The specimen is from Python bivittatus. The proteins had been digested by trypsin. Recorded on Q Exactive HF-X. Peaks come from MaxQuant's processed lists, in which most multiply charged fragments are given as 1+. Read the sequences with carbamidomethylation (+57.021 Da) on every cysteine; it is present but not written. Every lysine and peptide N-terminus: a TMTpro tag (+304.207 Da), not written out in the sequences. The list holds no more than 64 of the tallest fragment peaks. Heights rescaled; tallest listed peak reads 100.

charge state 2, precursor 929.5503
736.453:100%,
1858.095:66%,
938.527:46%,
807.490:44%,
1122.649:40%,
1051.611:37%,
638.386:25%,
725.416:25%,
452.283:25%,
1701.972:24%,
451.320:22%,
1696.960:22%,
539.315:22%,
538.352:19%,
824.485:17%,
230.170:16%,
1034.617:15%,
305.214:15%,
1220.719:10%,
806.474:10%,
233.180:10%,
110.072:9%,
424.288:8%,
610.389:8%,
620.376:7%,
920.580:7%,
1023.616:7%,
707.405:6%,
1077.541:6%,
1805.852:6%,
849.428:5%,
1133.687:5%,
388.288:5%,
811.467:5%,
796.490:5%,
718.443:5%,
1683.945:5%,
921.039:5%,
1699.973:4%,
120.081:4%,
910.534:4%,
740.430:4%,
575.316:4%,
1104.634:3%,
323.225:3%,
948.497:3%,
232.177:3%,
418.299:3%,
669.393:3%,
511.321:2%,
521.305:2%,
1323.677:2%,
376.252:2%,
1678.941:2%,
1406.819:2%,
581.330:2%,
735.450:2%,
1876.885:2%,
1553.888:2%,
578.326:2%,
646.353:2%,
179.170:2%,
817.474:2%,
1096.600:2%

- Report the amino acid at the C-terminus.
  K (lysine).

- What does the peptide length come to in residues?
  A total of 12 residues.

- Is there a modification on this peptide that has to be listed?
  Modifications to report: none.

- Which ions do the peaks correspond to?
  m/z 736.453: y4
m/z 1858.095: precursor
m/z 938.527: b6
m/z 807.490: y5
m/z 1122.649: b8
m/z 1051.611: b7
m/z 638.386: b3
m/z 725.416: b4
m/z 452.283: b1
m/z 451.320: y1
m/z 539.315: b2
m/z 538.352: y2
m/z 824.485: b5
m/z 1034.617: y7
m/z 305.214: cleaved tag
m/z 1220.719: y9
m/z 806.474: b5-H2O
m/z 424.288: a1
m/z 610.389: a3
m/z 620.376: b3-H2O
m/z 920.580: y6
m/z 1023.616: a7
m/z 707.405: b4-H2O
m/z 1133.687: y8
m/z 796.490: a5
m/z 718.443: y4-H2O
m/z 921.039: precursor-NH3^2+
m/z 120.081: immonium F
m/z 910.534: a6
m/z 1104.634: b8-H2O
m/z 511.321: a2
m/z 521.305: b2-H2O
m/z 1406.819: y11

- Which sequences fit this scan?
  FSVSVNIAPTSK - 99%

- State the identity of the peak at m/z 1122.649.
  m/z 1122.649 is assigned as b8, that is, the first 8 residues (FSVSVNIA), charge 1+.

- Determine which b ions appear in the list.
  b1, b2, b3, b4, b5, b6, b7 and b8.

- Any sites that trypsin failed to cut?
  None present.

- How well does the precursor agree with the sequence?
  The mass error is +0.2 ppm, as the calculated m/z is 929.5501.